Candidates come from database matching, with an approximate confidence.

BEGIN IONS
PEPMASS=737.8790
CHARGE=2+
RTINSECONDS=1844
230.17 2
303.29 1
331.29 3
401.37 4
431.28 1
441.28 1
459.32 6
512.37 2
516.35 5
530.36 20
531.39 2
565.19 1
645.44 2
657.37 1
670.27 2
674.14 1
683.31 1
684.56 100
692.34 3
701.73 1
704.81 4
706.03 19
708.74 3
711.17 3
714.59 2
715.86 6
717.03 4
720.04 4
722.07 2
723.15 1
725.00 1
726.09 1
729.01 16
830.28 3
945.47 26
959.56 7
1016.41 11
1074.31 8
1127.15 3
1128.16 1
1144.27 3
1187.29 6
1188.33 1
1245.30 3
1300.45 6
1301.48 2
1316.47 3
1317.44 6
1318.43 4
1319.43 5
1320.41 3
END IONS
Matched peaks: 401.37 (y3 +LLR), 530.36 (y4 +E), 959.56 (y8), 1016.41 (y9 +G), 331.29 (b1 +[TMT6plex]-T), 459.32 (b2 +Q), 516.35 (b3 +G), 830.28 (b6 +PGC[Carbamidomethyl]), 945.47 (b7 +D), 1074.31 (b8 +E), 512.37 (y4-H2O), 729.01 (precursor-H2O 2+), 531.39 (y4 M+1)
Ranked matches: {"[TMT6plex]-TQGPGC[Carbamidomethyl]DELLR": 0.99}
Mods: a TMT 6/10/11-plex tag on the N-terminus and carbamidomethylation on C6
Error: -1.0 ppm
Intensity explained: 35%
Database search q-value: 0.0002
Protein match: Zinc finger FYVE domain-containing protein 26 (ZFYVE26, Q68DK2)
Organism: Homo sapiens

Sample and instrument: Taxonomy: Homo sapiens. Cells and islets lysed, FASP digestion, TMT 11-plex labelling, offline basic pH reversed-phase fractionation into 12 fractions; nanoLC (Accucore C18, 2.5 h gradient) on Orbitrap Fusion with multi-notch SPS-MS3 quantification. Digestion was done with trypsin. Peptides were fragmented with CID and the spectra were recorded on Orbitrap Fusion. Expect fragment mass errors of up to 0.5 m/z.